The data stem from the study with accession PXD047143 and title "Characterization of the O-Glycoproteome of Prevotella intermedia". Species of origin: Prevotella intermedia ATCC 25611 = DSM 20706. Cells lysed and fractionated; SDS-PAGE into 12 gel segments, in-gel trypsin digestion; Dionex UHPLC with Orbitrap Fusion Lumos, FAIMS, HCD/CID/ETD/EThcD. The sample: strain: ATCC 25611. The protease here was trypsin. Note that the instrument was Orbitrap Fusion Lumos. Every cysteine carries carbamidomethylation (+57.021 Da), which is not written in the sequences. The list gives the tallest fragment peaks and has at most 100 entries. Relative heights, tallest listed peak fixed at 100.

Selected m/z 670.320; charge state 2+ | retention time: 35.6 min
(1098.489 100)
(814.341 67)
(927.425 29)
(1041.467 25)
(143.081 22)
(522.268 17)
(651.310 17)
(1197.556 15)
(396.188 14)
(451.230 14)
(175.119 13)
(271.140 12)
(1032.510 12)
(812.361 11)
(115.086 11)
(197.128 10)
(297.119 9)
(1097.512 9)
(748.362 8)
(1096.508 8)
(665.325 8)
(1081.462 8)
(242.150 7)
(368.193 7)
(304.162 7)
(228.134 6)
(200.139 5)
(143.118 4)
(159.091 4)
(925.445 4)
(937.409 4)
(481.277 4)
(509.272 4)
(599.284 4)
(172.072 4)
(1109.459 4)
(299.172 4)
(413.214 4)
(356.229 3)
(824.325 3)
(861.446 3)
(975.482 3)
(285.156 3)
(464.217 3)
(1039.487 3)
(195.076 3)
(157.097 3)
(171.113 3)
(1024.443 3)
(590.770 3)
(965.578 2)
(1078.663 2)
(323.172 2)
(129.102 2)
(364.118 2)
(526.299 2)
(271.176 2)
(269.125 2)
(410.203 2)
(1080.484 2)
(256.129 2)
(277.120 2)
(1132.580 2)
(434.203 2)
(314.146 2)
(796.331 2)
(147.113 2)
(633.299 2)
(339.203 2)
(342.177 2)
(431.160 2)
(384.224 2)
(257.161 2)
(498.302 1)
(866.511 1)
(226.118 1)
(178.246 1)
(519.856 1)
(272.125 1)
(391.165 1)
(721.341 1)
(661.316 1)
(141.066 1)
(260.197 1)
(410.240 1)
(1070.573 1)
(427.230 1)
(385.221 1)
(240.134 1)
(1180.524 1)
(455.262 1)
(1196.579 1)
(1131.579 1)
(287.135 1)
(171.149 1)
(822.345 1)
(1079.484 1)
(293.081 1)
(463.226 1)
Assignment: AAVGNIM[Dioxidation]EAFER (strong, 90%)
Modifications: dioxidation on M7; Intensity explained: 73%; Backbone bonds with an ion: 10 of 11; Measured neutral mass: 1338.625 Da
Ions assigned:
115.086	a_2
129.102	internal VG-CO
143.081	b_2
143.118	internal AV-CO
157.097	internal VG
171.113	internal AV
172.072	internal GN
175.119	y_1
200.139	internal NI-CO
228.134	internal NI
242.150	b_3
271.140	internal VGN
271.176	a_4
277.120	internal IM[Dioxidation]
285.156	internal GNI
287.135	y_2-NH3
293.081	internal M[Dioxidation]E
299.172	b_4
304.162	y_2
342.177	internal AVGN
364.118	internal M[Dioxidation]EA
384.224	internal VGNI
385.221	a_5
391.165	internal NIM[Dioxidation]
396.188	b_5-NH3
413.214	b_5
434.203	y_3-NH3
451.230	y_3
464.217	y_7++
498.302	a_6
509.272	b_6-NH3
522.268	y_4
526.299	b_6
590.770	y_10-NH3++
599.284	y_10++
633.299	y_5-H2O
651.310	y_5
661.316	precursor-H2O++
796.331	y_6-H2O
814.341	y_6
927.425	y_7
1024.443	y_8-NH3
1041.467	y_8
1080.484	y_9-H2O
1081.462	y_9-NH3
1098.489	y_9
1180.524	y_10-NH3
1197.556	y_10